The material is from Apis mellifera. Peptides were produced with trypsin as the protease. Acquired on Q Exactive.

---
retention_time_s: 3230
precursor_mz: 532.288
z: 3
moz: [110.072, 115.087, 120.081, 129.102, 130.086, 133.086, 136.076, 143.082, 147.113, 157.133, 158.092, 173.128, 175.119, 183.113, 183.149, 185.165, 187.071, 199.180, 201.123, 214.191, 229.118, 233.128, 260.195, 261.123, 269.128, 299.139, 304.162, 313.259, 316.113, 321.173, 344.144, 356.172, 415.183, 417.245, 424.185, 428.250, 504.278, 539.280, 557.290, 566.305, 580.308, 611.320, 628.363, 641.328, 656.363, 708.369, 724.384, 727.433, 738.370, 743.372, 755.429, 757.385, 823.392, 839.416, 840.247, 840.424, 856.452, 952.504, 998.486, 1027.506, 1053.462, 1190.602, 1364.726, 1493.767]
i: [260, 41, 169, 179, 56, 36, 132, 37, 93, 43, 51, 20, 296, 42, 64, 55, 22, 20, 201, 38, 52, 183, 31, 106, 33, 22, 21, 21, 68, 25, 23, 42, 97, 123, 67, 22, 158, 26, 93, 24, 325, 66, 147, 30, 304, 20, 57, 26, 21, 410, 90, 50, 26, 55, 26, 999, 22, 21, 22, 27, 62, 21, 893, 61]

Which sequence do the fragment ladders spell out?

The neutral mass is 1593.842 Da for the 3+ precursor at m/z 532.288.

Series: y; read from: C-terminus; start: water plus a proton (19.018):
y1 175.119: +156.101 = R
y2 304.162: +129.043 = E
y3 417.245: +113.083 = L/I
y4 580.308: +163.063 = Y
y5 743.372: +163.064 = Y
y6 840.424: +97.052 = P
Intact peptide (MH+) less the final y ion: 754.43 = residues left unassigned

Reading the b ions from the N-terminus, with a proton (1.007) as the start:
b(n) 428.250: +427.243 = residues left unassigned
b(n) 557.290: +129.040 = E
b(n) 656.363: +99.073 = V
b(n) 755.429: +99.066 = V

Putting the steps together: <427.243>EVVPYYLER. This is not a full sequence. Each L may be isoleucine.

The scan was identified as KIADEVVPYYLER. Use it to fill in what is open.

427.243 = KIAD (calculated 427.243)
The peptide's calculated mass is 1593.840 Da.

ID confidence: 0.99
Explained peaks: 175.119 = y1; 304.162 = y2; 417.245 = y3; 580.308 = y4; 743.372 = y5; 840.424 = y6; 428.250 = b4; 557.290 = b5; 656.363 = b6; 755.429 = b7; 158.092 = y1-NH3; 823.392 = y6-NH3; 539.280 = b5-H2O; 214.191 = a2; 628.363 = a6; 727.433 = a7; 187.071 = AD internal; 201.123 = EV-CO internal; 229.118 = EV internal; 233.128 = PY-CO internal; 261.123 = PY internal; 316.113 = ADE internal; 344.144 = DEV internal; 415.183 = ADEV internal; 424.185 = PYY internal; 136.076 = imm. Y